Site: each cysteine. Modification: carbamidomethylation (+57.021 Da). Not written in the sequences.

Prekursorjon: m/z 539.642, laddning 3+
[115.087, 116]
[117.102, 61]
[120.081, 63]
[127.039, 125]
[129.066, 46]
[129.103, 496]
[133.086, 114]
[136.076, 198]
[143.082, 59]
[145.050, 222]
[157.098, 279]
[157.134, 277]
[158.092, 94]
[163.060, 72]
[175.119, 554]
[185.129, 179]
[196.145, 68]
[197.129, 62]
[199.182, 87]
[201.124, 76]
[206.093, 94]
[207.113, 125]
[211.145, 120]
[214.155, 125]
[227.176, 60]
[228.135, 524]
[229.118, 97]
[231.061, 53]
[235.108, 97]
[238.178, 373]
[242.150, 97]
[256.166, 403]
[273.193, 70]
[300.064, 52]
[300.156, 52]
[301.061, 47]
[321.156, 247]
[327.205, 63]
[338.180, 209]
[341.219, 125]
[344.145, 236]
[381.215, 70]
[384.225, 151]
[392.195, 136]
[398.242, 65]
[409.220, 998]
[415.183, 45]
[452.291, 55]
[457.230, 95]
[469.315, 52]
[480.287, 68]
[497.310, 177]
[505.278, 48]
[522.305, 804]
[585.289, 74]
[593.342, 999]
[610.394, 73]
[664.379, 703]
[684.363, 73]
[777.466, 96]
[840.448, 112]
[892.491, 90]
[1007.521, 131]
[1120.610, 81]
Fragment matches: 115.087 is int(AA-CO), 129.103 is a2, 136.076 is immonium Y, 143.082 is int(AA), 157.098 is b2, 157.134 is int(LA-CO), 158.092 is y1-NH3, 175.119 is y1, 185.129 is int(LA), 199.182 is int(IL-CO), 201.124 is int(LD-CO), 207.113 is int(AY-CO), 214.155 is int(QI-CO), 227.176 is int(IL), 228.135 is int(VQ), 229.118 is int(LD), 231.061 is int(DD), 235.108 is int(AY), 242.150 is int(QI), 256.166 is b3, 300.156 is int(DLA), 321.156 is y2-NH3, 327.205 is int(VVQ), 338.180 is y2, 341.219 is int(VQI), 344.145 is int(LDD), 384.225 is b4, 392.195 is y3-NH3, 409.220 is y3, 415.183 is int(DDLA), 457.230 is int(ILDD), 469.315 is a5, 480.287 is b5-NH3, 497.310 is b5, 505.278 is y4-NH3, 522.305 is y4, 593.342 is y5, 610.394 is b6, 664.379 is y6, 777.466 is y7, 840.448 is b8, 892.491 is y8, 1007.521 is y9, 1120.610 is y10
Peptide: GVVQILDDLAALAYR 0.99
PTMs: none; Monoisotopic mass: 1615.8934 Da; Intensity explained: 84%; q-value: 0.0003; Protein's organism: Nitrospira moscoviensis; Order taken from the database: G1-V2

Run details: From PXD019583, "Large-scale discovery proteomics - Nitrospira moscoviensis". Taxon: Nitrospira moscoviensis. The sample: strain: M-1; genome: NZ_CP011801.1; material: cells; medium: NOB mineral salts medium with nitrite; setting: membrane bioreactor, steady state; extract: membrane protein fraction (DDM solubilised). The peptides come from proteins digested with trypsin. Mass spectrometer: Q Exactive.